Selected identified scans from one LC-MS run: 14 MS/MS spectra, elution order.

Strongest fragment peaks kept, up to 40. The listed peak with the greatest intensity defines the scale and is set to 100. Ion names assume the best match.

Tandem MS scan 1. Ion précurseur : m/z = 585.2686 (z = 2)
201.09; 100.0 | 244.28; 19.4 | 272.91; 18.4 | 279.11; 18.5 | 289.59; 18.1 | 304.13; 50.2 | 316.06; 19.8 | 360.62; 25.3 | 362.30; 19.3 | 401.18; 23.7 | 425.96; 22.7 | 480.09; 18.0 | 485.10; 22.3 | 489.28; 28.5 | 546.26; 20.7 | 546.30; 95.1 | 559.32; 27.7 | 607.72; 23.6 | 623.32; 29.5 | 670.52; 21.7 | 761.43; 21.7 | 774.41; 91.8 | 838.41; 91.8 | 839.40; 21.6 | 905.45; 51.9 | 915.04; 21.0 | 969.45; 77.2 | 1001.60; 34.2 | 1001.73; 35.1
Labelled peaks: 201.09 is b2; 304.13 is a3; 559.32 is y5-CH4SO; 623.32 is y5; 774.41 is y7-CH4SO; 838.41 is y7; 905.45 is y8-CH4SO; 969.45 is y8
Candidate: AEMTNM(+15.99)STLR - good

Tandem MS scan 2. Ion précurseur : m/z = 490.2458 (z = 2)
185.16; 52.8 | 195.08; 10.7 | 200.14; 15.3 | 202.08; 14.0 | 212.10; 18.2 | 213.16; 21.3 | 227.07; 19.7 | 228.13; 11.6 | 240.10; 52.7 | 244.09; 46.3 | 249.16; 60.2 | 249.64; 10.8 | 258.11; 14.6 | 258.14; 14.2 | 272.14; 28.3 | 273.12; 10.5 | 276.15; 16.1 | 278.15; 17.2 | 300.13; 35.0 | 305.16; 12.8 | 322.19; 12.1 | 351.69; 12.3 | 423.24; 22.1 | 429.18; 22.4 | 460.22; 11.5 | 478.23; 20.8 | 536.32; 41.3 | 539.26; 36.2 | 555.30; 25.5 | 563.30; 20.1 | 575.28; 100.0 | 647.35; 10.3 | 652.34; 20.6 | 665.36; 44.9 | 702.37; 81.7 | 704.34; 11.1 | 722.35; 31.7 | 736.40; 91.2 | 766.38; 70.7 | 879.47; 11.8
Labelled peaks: 227.07 is b2-NH3; 244.09 is b2; 305.16 is y2-NH3; 322.19 is y2; 423.24 is y3; 536.32 is y4; 647.35 is y5-H2O; 665.36 is y5; 736.40 is y6
Candidate: DQAELTFR - firm
Further peaks fit a co-eluting peptide: VLNISYNR, charge 2, m/z 489.77; its peaks: 213.16 is b2; 539.26 is y4; 652.34 is y5; 766.38 is y6; 879.47 is y7

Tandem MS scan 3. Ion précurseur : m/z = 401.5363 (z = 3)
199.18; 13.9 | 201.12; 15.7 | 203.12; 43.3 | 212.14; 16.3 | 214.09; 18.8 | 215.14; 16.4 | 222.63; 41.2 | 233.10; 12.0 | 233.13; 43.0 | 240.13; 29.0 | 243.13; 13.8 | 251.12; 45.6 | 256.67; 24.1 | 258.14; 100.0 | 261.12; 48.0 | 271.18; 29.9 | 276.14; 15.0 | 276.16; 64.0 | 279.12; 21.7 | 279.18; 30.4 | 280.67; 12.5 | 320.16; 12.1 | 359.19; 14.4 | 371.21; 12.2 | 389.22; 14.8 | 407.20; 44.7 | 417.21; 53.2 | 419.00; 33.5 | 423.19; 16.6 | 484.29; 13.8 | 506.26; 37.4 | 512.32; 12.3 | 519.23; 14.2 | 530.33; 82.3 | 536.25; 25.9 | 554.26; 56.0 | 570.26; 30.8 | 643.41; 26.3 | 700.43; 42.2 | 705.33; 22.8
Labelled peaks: 212.14 is b2-CH4SO; 258.14 is y2-H2O; 276.14 is b2; 276.16 is y2; 389.22 is internal-KPY; 407.20 is y3; 519.23 is b4-NH3; 536.25 is b4; 554.26 is y4
Candidate: M(+15.99)KPYIFMEK - firm

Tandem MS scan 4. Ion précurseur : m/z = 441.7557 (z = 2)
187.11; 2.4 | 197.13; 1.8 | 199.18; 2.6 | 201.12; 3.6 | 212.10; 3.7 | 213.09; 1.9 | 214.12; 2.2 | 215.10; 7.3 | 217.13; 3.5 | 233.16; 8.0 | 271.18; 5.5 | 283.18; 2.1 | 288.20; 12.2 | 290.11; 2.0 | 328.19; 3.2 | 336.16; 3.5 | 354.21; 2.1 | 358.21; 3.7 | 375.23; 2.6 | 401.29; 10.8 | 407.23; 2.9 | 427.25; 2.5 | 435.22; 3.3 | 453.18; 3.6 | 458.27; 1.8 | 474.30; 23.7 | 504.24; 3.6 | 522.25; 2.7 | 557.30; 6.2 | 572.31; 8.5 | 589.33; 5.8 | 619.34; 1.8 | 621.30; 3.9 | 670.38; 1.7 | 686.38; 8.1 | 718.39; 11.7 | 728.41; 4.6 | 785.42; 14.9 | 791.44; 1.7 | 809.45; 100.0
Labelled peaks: 197.13 is a2; 271.18 is y2-NH3; 288.20 is y2; 336.16 is b3-H2O; 401.29 is y3
Candidate: (-17.03)-QLEQILR - good

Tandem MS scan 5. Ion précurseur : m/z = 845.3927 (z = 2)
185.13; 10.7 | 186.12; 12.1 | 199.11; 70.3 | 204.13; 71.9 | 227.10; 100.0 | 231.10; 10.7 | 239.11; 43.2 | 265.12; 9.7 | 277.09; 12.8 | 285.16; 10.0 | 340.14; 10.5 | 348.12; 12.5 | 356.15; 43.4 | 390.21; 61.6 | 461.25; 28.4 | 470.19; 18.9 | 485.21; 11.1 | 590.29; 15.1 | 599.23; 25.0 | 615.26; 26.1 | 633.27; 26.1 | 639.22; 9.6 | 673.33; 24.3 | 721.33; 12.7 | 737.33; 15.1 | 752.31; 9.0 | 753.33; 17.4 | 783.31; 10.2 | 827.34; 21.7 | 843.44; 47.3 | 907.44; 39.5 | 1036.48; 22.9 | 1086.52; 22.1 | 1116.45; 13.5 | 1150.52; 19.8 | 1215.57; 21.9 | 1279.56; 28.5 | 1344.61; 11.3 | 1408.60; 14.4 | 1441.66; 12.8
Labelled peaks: 185.13 is b2; 186.12 is y2-H2O; 204.13 is y2; 348.12 is internal-M(+15.99)EA; 356.15 is internal-PEE; 390.21 is y3; 461.25 is y4; 470.19 is internal-PEEN; 590.29 is y5; 599.23 is internal-PEENE; 673.33 is y6-CH4SO; 721.33 is y13-CH4SO++; 737.33 is y6; 753.33 is y13++; 843.44 is y8-CH4SO; 907.44 is y8; 1036.48 is y9; 1086.52 is y10-CH4SO; 1150.52 is y10; 1215.57 is y11-CH4SO; 1279.56 is y11; 1344.61 is y12-CH4SO; 1408.60 is y12; 1441.66 is y13-CH4SO
Candidate: IAPEENEGLM(+15.99)EAWGK - firm

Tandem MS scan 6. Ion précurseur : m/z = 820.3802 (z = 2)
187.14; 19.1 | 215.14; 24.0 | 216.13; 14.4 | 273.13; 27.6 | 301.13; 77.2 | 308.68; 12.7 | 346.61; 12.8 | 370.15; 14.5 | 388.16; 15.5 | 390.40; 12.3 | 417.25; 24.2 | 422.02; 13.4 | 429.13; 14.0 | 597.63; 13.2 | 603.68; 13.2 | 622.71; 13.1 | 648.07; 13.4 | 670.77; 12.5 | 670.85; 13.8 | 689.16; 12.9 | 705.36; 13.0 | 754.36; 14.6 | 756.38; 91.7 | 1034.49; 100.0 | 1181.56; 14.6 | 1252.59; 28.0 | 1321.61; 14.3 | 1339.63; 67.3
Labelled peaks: 273.13 is a2; 301.13 is b2; 370.15 is b3-H2O; 388.16 is b3; 417.25 is y3; 1034.49 is y9; 1181.56 is y10; 1252.59 is y11; 1321.61 is y12-H2O; 1339.63 is y12
Candidate: YHSAFPNAGYDELR - good

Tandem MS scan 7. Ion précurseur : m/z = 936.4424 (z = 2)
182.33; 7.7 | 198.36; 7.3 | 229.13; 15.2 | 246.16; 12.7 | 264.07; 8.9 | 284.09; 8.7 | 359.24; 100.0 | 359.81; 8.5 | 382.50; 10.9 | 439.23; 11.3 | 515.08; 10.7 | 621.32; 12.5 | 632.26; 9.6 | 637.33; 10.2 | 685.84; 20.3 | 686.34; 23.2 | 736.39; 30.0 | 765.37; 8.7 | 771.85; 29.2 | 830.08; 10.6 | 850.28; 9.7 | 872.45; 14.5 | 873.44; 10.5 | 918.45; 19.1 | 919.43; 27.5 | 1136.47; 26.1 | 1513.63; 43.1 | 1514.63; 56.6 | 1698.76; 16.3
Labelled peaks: 229.13 is y2-NH3; 246.16 is y2; 359.24 is y3; 621.32 is y10++; 637.33 is y5; 685.84 is y11++; 686.34 is y11++ iso1; 736.39 is y6; 771.85 is y13++; 1136.47 is b10; 1513.63 is b13; 1514.63 is b13 iso1
Candidate: ISEGDEAYRDVYDIAR - good

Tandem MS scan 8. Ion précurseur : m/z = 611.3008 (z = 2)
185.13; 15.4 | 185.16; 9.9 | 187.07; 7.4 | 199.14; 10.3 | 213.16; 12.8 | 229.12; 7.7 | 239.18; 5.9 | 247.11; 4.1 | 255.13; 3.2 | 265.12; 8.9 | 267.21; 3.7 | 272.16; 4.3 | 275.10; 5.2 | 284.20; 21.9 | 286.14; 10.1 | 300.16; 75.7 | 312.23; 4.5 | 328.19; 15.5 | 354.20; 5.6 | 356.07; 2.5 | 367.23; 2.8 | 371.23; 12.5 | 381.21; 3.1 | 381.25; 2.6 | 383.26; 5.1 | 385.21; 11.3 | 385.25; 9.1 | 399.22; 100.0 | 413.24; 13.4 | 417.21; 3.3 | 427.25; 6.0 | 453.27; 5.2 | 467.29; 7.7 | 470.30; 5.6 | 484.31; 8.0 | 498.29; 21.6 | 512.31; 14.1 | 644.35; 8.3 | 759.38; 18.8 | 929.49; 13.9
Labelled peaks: 265.12 is a2; 275.10 is b2-H2O; 385.25 is y3; 644.35 is y5; 759.38 is y6; 929.49 is y8
Candidate: EYGIDMQPLR - good

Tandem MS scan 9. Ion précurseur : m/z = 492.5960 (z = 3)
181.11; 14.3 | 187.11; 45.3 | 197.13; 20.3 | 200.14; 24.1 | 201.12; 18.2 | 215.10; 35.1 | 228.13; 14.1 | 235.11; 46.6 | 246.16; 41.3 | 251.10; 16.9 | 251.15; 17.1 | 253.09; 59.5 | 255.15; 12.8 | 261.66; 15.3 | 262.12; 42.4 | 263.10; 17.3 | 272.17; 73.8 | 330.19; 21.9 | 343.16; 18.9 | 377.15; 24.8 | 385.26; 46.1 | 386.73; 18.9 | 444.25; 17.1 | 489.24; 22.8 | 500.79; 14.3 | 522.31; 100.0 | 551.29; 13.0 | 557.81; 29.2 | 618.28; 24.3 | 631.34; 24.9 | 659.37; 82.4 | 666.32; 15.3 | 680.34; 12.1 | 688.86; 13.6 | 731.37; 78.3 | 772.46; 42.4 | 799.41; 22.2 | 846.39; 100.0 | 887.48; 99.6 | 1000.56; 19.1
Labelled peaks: 187.11 is a2; 200.14 is internal-NI-CO; 215.10 is b2; 228.13 is internal-NI; 235.11 is internal-DF-CO; 251.15 is internal-IH; 255.15 is y2-NH3; 261.66 is y4++; 262.12 is internal-FN; 263.10 is internal-DF; 272.17 is y2; 330.19 is y5++; 343.16 is internal-NID; 377.15 is internal-DFN; 385.26 is y3; 386.73 is y6++; 444.25 is y7++; 500.79 is y8++; 522.31 is y4; 557.81 is y9++; 631.34 is y10++; 659.37 is y5; 680.34 is y11-NH3++; 688.86 is y11++; 772.46 is y6; 887.48 is y7; 1000.56 is y8
Candidate: VDFNIDIHHLPR - firm

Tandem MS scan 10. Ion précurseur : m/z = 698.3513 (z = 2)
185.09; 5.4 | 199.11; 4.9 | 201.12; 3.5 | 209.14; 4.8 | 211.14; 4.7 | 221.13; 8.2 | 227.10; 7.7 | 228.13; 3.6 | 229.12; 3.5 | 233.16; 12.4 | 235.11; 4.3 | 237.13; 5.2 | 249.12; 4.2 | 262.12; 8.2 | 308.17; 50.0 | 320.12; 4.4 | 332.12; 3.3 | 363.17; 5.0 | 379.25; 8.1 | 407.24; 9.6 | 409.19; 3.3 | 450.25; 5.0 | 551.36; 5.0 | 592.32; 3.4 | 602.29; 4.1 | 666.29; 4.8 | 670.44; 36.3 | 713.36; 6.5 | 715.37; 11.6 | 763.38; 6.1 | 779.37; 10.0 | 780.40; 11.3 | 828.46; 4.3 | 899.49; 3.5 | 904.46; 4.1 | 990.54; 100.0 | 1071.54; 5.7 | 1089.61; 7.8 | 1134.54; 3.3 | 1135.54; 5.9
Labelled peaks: 233.16 is a2; 602.29 is y5-CH4SO; 666.29 is y5; 715.37 is y6-CH4SO; 779.37 is y6; 828.46 is y7-CH4SO; 899.49 is y8-CH4SO; 1071.54 is y10-CH4SO; 1135.54 is y10
Candidate: LFGDAIIESM(+15.99)QR - good

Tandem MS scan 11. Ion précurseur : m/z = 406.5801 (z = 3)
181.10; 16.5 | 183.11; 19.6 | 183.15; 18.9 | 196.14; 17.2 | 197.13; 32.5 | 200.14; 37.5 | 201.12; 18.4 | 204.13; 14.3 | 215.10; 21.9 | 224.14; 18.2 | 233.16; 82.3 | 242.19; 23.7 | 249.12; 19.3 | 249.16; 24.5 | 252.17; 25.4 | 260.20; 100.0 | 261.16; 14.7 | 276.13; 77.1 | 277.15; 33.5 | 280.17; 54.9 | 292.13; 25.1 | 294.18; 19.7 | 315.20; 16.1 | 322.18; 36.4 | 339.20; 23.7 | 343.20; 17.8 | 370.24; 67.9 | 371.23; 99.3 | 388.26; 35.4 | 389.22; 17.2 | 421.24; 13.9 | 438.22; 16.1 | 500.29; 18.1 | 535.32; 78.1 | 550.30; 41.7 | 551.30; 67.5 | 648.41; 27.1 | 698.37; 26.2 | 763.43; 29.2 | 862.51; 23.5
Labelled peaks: 200.14 is a2; 242.19 is y2-H2O; 260.20 is y2; 277.15 is b5-NH3++; 339.20 is b3-NH3; 343.20 is internal-KVD; 370.24 is y3-H2O; 371.23 is y3-NH3; 388.26 is y3; 389.22 is internal-LFQ; 535.32 is y4; 648.41 is y5; 763.43 is y6; 862.51 is y7
Candidate: NLKVDLFQLK - firm

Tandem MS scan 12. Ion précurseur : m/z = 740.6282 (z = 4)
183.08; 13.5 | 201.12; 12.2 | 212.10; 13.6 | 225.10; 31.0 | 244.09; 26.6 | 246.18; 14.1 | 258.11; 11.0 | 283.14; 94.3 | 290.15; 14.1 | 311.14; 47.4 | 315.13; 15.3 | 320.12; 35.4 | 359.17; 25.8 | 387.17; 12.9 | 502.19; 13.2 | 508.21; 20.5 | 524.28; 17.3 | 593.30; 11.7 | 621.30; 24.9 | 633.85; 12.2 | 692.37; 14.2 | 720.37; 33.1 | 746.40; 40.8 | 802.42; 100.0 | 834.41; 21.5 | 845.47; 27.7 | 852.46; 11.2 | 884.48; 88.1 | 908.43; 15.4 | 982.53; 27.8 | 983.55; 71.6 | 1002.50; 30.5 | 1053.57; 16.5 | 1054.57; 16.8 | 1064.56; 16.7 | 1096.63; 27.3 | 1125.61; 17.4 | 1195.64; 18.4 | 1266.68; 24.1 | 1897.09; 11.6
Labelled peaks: 246.18 is y2; 283.14 is a2; 311.14 is b2; 315.13 is internal-AQD; 633.85 is y13++; 746.40 is y7; 834.41 is b7; 845.47 is y8; 982.53 is y9; 1002.50 is b9; 1053.57 is y10; 1054.57 is y10 iso1; 1195.64 is y12; 1266.68 is y13
Candidate: YFVISHSPAYTAQDIAAAAHVSGNELVK - good
Further peaks fit a co-eluting peptide: EAGFDVPGESHIVPVVLGEDR, charge 3, m/z 741.37; its peaks: 258.11 is b3; 290.15 is y2; 884.48 is y8; 983.55 is y9; 1096.63 is y10

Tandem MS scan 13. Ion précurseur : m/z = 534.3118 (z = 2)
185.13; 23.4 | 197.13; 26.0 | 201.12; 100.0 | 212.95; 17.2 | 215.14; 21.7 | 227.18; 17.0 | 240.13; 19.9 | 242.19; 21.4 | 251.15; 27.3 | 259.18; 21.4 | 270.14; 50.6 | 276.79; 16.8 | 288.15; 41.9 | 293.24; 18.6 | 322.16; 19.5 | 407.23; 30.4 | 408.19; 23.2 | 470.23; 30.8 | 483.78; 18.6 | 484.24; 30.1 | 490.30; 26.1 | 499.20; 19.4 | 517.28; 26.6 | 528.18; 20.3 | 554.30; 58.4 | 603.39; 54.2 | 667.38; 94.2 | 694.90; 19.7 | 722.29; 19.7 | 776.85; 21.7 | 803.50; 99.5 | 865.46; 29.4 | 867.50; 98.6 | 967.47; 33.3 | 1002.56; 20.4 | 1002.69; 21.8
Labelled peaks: 201.12 is b2; 242.19 is y2-H2O; 270.14 is b3-H2O; 288.15 is b3; 407.23 is y3; 408.19 is internal-LFM(+15.99); 490.30 is y4-CH4SO; 554.30 is y4; 603.39 is y5-CH4SO; 667.38 is y5; 803.50 is y7-CH4SO; 867.50 is y7
Candidate: SLSILFM(+15.99)LK - firm

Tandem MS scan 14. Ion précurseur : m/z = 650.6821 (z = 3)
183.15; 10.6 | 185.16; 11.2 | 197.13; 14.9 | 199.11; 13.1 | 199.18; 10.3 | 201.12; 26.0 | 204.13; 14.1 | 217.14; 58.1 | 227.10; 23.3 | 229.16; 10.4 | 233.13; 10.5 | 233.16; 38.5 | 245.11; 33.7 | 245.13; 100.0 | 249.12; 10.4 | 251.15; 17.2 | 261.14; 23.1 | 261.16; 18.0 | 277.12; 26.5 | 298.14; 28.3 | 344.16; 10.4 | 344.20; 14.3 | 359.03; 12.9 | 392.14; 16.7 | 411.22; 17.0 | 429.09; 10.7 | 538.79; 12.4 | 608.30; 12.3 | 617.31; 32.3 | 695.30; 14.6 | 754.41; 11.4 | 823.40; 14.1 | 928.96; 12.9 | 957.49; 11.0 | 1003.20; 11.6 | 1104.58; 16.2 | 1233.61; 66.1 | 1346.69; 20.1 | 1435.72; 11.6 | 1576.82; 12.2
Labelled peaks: 217.14 is a2; 245.13 is b2; 261.14 is y2; 298.14 is internal-PEA; 344.20 is b3; 411.22 is internal-PEAL; 695.30 is internal-PYTGFE; 754.41 is b7; 1576.82 is b14
Candidate: LMVPEALKPYTGFEIIE - good

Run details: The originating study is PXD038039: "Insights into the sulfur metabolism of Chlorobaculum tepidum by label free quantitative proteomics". Organism: Chlorobaculum tepidum TLS. Label-free proteomics of the green sulfur bacterium Chlorobaculum tepidum at different metabolic states: sulfur production (10 h), start (20 h) and end (40 h) of sulfur consumption after incubation. Whole cell lysates and purified extracellular sulfur globules were analysed. The sample: material: whole cell lysate; time: 20 hours post incubation. Protein cleavage by trypsin. Fragmentation type: HCD.